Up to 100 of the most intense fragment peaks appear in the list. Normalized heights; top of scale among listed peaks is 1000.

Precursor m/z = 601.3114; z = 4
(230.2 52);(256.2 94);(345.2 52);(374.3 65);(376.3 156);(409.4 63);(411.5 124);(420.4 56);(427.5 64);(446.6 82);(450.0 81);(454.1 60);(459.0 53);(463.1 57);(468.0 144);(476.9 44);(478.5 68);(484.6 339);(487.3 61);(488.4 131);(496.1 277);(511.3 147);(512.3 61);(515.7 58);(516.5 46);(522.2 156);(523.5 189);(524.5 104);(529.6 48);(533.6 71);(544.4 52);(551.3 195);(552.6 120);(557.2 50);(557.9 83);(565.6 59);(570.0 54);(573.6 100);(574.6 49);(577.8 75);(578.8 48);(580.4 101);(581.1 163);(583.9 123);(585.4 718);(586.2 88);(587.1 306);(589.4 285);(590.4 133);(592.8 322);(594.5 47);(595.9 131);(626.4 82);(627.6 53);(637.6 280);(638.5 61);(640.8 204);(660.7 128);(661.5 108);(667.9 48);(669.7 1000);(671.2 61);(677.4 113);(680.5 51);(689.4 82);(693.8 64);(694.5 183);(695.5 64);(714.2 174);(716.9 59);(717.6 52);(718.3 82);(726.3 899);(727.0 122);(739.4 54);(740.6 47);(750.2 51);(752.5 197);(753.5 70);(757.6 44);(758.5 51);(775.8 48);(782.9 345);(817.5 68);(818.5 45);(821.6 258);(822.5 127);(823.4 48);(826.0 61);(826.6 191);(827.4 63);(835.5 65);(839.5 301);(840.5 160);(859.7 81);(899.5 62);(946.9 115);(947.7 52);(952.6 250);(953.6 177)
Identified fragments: 374.3 is y(3); 511.3 is y(4); 256.2 is y(4)(2+); 626.4 is y(5); 739.4 is y(6); 552.6 is y(9)(2+); 595.9 is y(10)(2+); 669.7 is y(11)(2+); 726.3 is y(12)(2+); 484.6 is y(12)(3+); 522.2 is y(13)(3+); 826.0 is y(14)(2+); 589.4 is b(3); 752.5 is b(4); 839.5 is b(5); 952.6 is b(6); 946.9 is b(14)(2+); 835.5 is y(7)-18; 587.1 is y(10)-18(2+); 821.6 is b(5)-18; 512.3 is y(4) M+1; 590.4 is b(3) M+1; 753.5 is b(4) M+1; 822.5 is b(5)-18 M+1; 840.5 is b(5) M+1; 953.6 is b(6) M+1
Assignment: [TMT6plex]-IMDYSLLM[Oxidation]SIHNIDHAQR (0.99)
Molecular formula: C101[13C]4H169N28[15N]O31S2 | Calculated monoisotopic mass: 2401.2085 Da | Bond coverage: 11 of 17 | Precursor neutral mass: 2401.216 Da | Order not shown by the fragments: I1-D3, I10-N12, A16-R18

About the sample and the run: Material from Homo sapiens was analysed. The sample: run type: fraction series; strain: Jurkat; material: cells; health: T-cell acute lymphoblastic leukemia cell line; time: 4 hours; tmt channels: vehicle (DMSO) x3, ALV1 1 µM, ALV2 1 µM; fraction: 12. Protein cleavage by trypsin. The instrument was Orbitrap Fusion Lumos, and the fragmentation method was CID. Low-resolution MS/MS; allow 0.5 m/z on fragment masses.